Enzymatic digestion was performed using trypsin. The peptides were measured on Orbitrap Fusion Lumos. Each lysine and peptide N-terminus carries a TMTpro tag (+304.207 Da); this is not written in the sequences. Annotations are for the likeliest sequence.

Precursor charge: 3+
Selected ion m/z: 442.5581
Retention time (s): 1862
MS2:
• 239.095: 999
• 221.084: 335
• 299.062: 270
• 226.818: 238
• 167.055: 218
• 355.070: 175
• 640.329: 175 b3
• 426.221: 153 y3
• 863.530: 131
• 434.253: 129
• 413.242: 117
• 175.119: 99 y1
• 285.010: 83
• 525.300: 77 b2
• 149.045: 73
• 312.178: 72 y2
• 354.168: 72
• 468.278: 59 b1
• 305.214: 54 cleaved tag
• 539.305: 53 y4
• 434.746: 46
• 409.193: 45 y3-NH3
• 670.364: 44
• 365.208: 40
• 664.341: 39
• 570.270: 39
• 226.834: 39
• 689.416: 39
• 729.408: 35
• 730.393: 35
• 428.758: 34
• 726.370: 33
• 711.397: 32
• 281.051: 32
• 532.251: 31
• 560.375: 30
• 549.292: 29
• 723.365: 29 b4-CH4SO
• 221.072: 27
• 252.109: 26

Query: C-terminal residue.
That is arginine (R).

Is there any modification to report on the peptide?
Yes, report oxidation on M4.

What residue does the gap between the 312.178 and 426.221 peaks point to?
Delta = 114.043; match: asparagine (N) (residue mass 114.043).

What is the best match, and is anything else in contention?
YGDM[Oxidation]INHR (firm)

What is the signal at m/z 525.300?
Peak m/z 525.300 -> b2: the first 2 residues (YG), charge 1+.